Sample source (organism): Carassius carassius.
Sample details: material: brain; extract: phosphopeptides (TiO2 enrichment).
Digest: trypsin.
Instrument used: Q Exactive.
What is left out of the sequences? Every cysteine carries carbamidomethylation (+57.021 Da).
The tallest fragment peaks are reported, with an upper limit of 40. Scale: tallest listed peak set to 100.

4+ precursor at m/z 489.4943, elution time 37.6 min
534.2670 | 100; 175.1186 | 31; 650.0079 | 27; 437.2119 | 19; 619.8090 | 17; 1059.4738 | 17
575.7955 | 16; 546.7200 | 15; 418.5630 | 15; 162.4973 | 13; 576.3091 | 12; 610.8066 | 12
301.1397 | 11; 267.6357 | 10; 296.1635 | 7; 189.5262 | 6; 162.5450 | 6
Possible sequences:
  KNVLGHMQQGGSPSPFDR (prob. 60%)
Annotated peaks: 175.1186 = y1, 437.2119 = y3, 534.2670 = y4, 267.6357 = y4²⁺, 575.7955 = b11²⁺, 610.8066 = b12-NH3²⁺